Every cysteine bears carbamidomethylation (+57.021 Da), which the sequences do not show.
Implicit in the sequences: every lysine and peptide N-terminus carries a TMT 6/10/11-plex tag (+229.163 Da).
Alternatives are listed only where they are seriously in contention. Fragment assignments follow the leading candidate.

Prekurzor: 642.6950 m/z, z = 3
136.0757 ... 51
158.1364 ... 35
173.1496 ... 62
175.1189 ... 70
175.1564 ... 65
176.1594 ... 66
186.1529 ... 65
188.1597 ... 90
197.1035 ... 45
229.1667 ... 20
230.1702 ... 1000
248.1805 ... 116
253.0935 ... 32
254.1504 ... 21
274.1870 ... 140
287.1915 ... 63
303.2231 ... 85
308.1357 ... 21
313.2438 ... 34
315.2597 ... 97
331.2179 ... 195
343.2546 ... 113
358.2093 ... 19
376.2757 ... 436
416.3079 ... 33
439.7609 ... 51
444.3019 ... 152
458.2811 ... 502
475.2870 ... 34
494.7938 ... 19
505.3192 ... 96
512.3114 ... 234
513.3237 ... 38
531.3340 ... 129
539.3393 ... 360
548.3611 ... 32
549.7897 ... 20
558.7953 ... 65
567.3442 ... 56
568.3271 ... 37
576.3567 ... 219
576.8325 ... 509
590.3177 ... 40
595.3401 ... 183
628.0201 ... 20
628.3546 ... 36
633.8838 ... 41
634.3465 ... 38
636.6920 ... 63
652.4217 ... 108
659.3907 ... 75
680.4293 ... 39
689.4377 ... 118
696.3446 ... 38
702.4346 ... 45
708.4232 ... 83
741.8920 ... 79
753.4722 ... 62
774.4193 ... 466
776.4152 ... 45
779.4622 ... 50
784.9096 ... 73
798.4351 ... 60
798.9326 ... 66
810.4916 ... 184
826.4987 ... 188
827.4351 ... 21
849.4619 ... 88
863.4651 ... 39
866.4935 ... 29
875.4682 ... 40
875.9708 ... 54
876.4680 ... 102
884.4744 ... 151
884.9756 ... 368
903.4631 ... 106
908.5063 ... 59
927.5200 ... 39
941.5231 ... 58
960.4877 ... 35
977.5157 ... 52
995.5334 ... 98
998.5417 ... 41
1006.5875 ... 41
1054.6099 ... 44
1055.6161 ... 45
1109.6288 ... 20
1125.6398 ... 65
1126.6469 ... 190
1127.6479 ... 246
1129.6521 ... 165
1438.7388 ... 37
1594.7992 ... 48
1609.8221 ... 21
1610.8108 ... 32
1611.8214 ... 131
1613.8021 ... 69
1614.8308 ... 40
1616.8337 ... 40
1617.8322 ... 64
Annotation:
y1 +K	376.2757
y2 +Y	539.3393
y3 +L	652.4217
y4 +T	753.4722
y5 +G	810.4916
y7++ +GR	512.3114
y8++ +E	576.8325
y9++ +D	634.3465
y11++ +SQ	741.8920
y12++ +L	798.4351
b1 +T	331.2179
b2 +L	444.3019
b3 +S	531.3340
b4 +Q	659.3907
b5 +D	774.4193
b6 +E	903.4631
b7 +G	960.4877
b8++ +R	558.7953
y6-NH3++	475.2870
y7-NH3	1006.5875
b3-H2O	513.3237
b8-H2O++	549.7897
a1	303.2231
a2	416.3079
a6	875.4682
precursor-H2O+++	636.6920
imm(Y)	136.0757
tag ion	230.1702
y12++ 13C	798.9326
First choice: TLSQDEGRGTLYK
Estimated confidence: secure, 99%
Lower-ranked matches: none
Mods: only the fixed ones
Molecular formula: C78[13C]8H142N20[15N]2O27
Intensity explained: 46%
Cleavages seen: 12 of 12
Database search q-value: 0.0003
Organism: Homo sapiens
Observed mass: 1925.063 Da
Order not fixed by the main ion series: none
Likely interfering peptide: LDHLAEK (2+, m/z 642.39): b2 458.2811, y2 505.3192, y3 576.3567, b3 595.3401, y4 689.4377, b4 708.4232, b5 779.4622, y5 826.4987, b6 908.5063, y6 941.5231

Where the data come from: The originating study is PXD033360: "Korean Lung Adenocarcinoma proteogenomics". The sample is from Homo sapiens. The sample: material: lung tissue; clinical group: never-smoker lung adenocarcinoma without EGFR or ALK alteration; extract: tryptic peptides, high-pH reversed-phase fraction, global proteome; fraction: 20. Proteins were cut into peptides with trypsin. Instrument used: Q Exactive. Fragmentation used: HCD.